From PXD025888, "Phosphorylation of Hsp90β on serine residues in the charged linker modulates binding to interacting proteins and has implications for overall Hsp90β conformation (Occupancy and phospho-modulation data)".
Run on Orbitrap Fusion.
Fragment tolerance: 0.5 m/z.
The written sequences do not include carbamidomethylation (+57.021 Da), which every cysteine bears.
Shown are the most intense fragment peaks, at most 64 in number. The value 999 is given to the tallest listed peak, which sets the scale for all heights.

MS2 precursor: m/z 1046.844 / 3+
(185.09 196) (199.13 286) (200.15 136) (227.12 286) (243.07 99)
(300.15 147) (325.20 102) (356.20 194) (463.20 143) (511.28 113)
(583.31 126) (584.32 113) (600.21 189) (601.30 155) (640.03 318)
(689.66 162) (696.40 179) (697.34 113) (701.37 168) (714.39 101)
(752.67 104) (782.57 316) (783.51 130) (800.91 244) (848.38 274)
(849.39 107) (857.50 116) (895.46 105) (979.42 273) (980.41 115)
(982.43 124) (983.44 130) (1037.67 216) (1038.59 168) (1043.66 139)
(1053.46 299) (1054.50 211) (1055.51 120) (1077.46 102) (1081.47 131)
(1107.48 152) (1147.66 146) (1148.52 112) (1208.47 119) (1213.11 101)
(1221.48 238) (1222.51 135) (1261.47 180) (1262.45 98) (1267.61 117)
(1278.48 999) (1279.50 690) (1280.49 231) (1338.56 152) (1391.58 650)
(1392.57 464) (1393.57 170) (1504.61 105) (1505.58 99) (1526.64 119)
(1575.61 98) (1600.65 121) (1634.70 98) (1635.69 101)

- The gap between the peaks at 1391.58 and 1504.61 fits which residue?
  A gap of 113.03 fits leucine or isoleucine (L/I), residue mass 113.08.

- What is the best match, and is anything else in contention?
  1) LLEMNLMHAPQVADAILGNQMFTHYDR(+10.01)	99%

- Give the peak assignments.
  y1	185.09
a2	199.13
b2	227.12
y2	300.15
b3	356.20
y3	463.20
y4	600.21
b11++ or y10++	640.03
y5	701.37
b6	714.39
b14++	782.57
y6	848.38
y6 isotope	849.39
y7	979.42
y7 isotope	980.41
b8	982.43
y18++	1043.66
b9	1053.46
b9 isotope	1054.50
y8	1107.48
y20++	1147.66
y21++	1213.11
y9	1221.48
y9 isotope	1222.51
y10	1278.48
y10 isotope	1279.50
b24++	1338.56
y11	1391.58
y11 isotope	1392.57
y12	1504.61
y12 isotope	1505.58
y13	1575.61
b15	1634.70
b15 isotope	1635.69